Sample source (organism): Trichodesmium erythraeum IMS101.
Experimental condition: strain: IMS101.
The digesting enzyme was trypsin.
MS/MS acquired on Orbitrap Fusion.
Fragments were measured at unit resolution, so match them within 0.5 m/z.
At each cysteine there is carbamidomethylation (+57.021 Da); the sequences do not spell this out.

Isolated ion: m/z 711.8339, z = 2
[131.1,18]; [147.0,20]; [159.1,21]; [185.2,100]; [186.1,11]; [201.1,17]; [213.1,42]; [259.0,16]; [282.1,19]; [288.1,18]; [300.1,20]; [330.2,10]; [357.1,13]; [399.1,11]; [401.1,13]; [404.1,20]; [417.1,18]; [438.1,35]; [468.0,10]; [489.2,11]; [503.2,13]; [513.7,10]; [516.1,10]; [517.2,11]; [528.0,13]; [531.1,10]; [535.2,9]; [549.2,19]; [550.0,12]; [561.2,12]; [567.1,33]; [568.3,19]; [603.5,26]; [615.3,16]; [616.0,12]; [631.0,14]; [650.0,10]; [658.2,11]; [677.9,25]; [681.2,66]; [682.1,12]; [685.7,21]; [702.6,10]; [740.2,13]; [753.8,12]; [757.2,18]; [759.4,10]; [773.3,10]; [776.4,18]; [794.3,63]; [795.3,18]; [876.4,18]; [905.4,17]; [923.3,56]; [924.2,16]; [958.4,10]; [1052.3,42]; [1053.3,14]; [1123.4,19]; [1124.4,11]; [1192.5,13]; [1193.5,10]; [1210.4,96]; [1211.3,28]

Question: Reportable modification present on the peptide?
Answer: The answer is no.

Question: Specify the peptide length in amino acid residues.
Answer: Residues: 12.

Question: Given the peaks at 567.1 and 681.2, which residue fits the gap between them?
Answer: Observed difference: 114.1. Matching residue: asparagine (N). Residue mass: 114.0.

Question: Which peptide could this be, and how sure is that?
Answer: VLSAEEINECMK, firm, 99%

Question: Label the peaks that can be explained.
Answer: y1 = 147.0, a2 = 185.2, b2 = 213.1, b3-H2O = 282.1, b3 = 300.1, y3 = 438.1, y4 = 567.1, y5 = 681.2, y5 isotope = 682.1, prec-H2O++ = 702.6, y6 = 794.3, y6 isotope = 795.3, y7 = 923.3, y7 isotope = 924.2, y8 = 1052.3, y8 isotope = 1053.3, y9 = 1123.4, y9 isotope = 1124.4, y10-H2O = 1192.5, y10-H2O isotope = 1193.5, y10 = 1210.4, y10 isotope = 1211.3

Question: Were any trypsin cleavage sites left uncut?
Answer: Missed cleavages: none.

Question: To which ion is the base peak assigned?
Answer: Peak m/z 185.2 -> a2: the first 2 residues (VL), charge 1+, minus CO.

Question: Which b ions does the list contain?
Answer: b2 and b3.

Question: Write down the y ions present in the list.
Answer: y1, y3, y4, y5, y6, y7, y8, y9 and y10.